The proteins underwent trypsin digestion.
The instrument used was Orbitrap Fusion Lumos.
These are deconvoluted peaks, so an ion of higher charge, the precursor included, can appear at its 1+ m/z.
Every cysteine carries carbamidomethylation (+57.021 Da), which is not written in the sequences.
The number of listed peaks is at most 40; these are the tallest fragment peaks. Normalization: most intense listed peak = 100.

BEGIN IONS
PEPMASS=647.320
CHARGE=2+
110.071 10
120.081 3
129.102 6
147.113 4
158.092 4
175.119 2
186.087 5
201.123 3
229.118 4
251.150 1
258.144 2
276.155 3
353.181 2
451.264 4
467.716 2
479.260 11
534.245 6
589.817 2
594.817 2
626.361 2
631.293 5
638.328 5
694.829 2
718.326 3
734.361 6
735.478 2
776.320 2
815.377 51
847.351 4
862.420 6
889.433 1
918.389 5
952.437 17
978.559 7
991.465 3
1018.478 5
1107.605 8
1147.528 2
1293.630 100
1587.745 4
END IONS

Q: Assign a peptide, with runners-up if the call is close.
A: DLLHPSPEEEK
Probability: 99%

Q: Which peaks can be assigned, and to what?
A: 110.071 (Imm-H); 129.102 (y1-H2O); 147.113 (y1); 201.123 (a2); 229.118 (b2); 251.150 (int. LH); 258.144 (y2-H2O); 276.155 (y2); 451.264 (a4); 467.716 (y8-H2O(2+)); 479.260 (b4); 534.245 (y4); 631.293 (y5); 718.326 (y6); 815.377 (y7); 889.433 (b8); 952.437 (y8); 1018.478 (b9); 1147.528 (b10); 1293.630 (p)

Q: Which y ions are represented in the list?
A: y1, y2, y4, y5, y6, y7 and y8.

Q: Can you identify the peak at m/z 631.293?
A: The ion y5 gives the peak at m/z 631.293; it corresponds to the last 5 residues (PEEEK), charge 1+.